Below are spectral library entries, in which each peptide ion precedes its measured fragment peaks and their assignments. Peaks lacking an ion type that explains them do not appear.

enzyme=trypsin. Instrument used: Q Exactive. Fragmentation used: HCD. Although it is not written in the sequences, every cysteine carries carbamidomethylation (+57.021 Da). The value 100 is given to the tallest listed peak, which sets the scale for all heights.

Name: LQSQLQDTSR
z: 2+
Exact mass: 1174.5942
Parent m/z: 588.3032
171.08/3 int TS-H2O
175.12/17 y_1
189.09/9 int TS
198.09/3 int QS-H2O
199.07/7 int DT-H2O
214.16/3 a_2
216.10/12 int QS
217.08/5 int DT
225.12/17 b_2-NH3
242.15/34 b_2
244.09/4 int QD
262.15/3 y_2
311.17/14 b_3-H2O
329.18/13 b_3
363.20/21 y_3
478.22/13 y_4
522.76/9 y_9-H2O^2+
606.28/21 y_5
719.37/28 y_6
830.39/6 y_7-NH3
847.42/12 y_7
916.44/6 y_8-H2O
917.43/6 y_8-NH3
934.46/100 y_8
1045.49/9 y_9-NH3
//
Confidence: 0.99

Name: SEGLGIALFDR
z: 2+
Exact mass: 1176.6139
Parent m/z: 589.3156
120.08/43 immonium F
175.12/50 y_1
189.09/54 a_2
217.08/55 b_2
242.15/13 int GIA
274.10/83 b_3
437.22/17 y_3
621.34/62 y_5
791.44/100 y_7
904.52/12 y_8
961.55/38 y_9
//
Confidence: 0.99

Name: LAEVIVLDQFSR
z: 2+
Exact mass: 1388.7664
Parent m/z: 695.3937
120.08/38 immonium F
157.13/54 a_2
158.09/14 y_1-NH3
175.12/26 y_1
185.13/96 b_2
185.16/12 int VI-CO
201.09/18 int AE
201.12/26 int EV-CO
213.16/17 int VI
229.12/21 int EV
262.15/9 y_2
300.15/42 int AEV
314.17/90 b_3
342.20/12 int EVI
385.24/23 a_4
413.24/44 b_4
519.27/6 y_4-H2O
526.32/9 b_5
537.28/48 y_4
652.30/44 y_5
765.39/62 y_6
835.49/11 b_8-H2O
864.45/100 y_7
977.54/93 y_8
1076.61/28 y_9
1205.65/13 y_10
//
Confidence: 0.99

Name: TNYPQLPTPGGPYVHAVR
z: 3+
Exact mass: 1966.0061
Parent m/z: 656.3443
110.07/13 immonium H
136.08/27 immonium Y
171.11/17 int AV
175.12/19 y_1
183.15/5 int LP-CO
188.10/8 a_2
198.12/8 int PQ-CO
199.07/6 b_2-NH3
199.11/12 int PT
209.10/6 int HA
211.14/6 int LP
212.10/8 int PGG
214.16/11 int QL-CO
216.10/100 b_2
226.12/98 int PQ
233.13/5 y_4-NH3^2+
242.15/9 int QL
274.19/8 y_2
339.20/40 int PQL
345.23/8 y_3
379.16/14 b_3
389.18/11 int YPQ
421.24/6 y_7^2+
449.75/14 y_8^2+
478.26/6 y_9^2+
482.28/19 y_4
526.78/89 y_10^2+
577.31/9 y_11^2+
581.35/9 y_5
625.83/11 y_12^2+
682.37/7 y_13^2+
717.36/7 b_6
744.41/7 y_6
794.93/5 y_15^2+
841.46/15 y_7
898.48/9 y_8
955.50/17 y_9
1035.53/6 y_10-NH3
1052.56/47 y_10
1153.60/7 y_11
1250.66/49 y_12
//
Confidence: 0.99

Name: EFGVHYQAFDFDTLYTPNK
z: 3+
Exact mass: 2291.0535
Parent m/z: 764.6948
110.07/9 immonium H
120.08/100 immonium F
129.10/11 y_1-H2O
130.09/5 y_1-NH3
136.08/23 immonium Y
147.11/9 y_1
187.14/9 int TL-CO
212.10/12 int PN
215.14/7 int TL
217.08/5 int DT
235.11/13 int FD-CO
249.12/13 a_2
261.15/11 y_2
263.10/22 int FD
294.15/4 int GVH
301.13/4 int HY
334.14/5 b_3
340.20/7 y_3-H2O
341.18/8 y_3-NH3
346.14/4 int FDT-H2O
358.21/67 y_3
364.15/4 int FDT
378.13/4 int DFD
441.24/4 y_4-H2O
459.26/22 y_4
552.26/11 b_5-H2O
570.27/5 b_5
604.31/9 y_5-H2O
622.32/27 y_5
715.31/6 b_6-H2O
733.34/8 b_6
735.40/11 y_6
836.45/14 y_7
843.38/17 b_7-H2O
861.39/7 b_7
914.42/16 b_8-H2O
932.42/12 b_8
951.47/10 y_8
1061.48/4 b_9-H2O
1079.49/4 b_9
1098.54/5 y_9
1176.51/9 b_10-H2O
1194.52/12 b_10
1213.57/5 y_10
//
Confidence: 0.99

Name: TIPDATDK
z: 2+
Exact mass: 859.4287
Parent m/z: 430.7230
129.10/35 y_1-H2O
130.09/24 y_1-NH3
147.11/43 y_1
187.14/100 a_2
215.14/9 b_2
262.14/10 y_2
284.12/9 int PDA
323.66/20 y_6^2+
363.19/7 y_3
385.17/4 int PDAT
416.21/5 y_4-H2O
434.22/12 y_4
549.25/15 y_5
628.29/4 y_6-H2O
646.30/45 y_6
//
Confidence: 0.99